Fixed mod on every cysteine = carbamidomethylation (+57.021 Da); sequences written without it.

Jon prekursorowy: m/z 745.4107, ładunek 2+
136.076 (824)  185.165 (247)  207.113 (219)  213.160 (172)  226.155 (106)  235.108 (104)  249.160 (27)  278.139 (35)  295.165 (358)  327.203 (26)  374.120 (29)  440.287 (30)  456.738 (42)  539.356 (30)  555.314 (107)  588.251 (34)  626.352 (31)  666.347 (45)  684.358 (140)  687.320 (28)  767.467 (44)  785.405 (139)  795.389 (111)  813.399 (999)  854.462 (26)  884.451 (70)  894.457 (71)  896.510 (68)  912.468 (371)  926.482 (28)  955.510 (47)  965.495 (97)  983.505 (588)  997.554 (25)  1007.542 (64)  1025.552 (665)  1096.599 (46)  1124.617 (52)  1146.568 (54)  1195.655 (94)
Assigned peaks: 136.08 -> imm(Y) | 185.17 -> a(2) | 207.11 -> internal AY-CO | 213.16 -> b(2) | 226.16 -> internal PK | 235.11 -> internal AY | 295.17 -> y(2) | 327.20 -> internal PKT | 374.12 -> internal DEE | 440.29 -> internal LPKT | 539.36 -> b(5) | 555.31 -> internal PKTLD | 684.36 -> internal PKTLDE | 767.47 -> b(7) | 896.51 -> b(8) | 997.55 -> a(9) | 1007.54 -> b(9)-H2O | 1025.55 -> b(9) | 1124.62 -> b(10) | 1195.66 -> b(11)
Leading candidate: VLPKTLDEEVAYL [0.99]
Calculated mass: 1488.8076 Da | Explained intensity: 54% | Protein match: Adenosylhomocysteinase (ahcy-1, P27604) | Taxon: Caenorhabditis elegans | Order not shown by the fragments: V1-L2, P3-T5, L6-D7, Y12-L13

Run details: Sample species: Caenorhabditis elegans. The sample: strain: syp-4::ha(ie29); gfp::cosa-1(meIs8); genotype: HA-tagged SYP-4, GFP-tagged COSA-1; material: meiotic nuclei from germline; time: young adult (48 hours after L1); medium: peptone-enriched nematode growth medium with E. coli OP50; treatment: bait: anti-HA antibody (SYP-4::HA); extract: anti-HA immunoprecipitation, in-gel digestion. The sample was digested using chymotrypsin.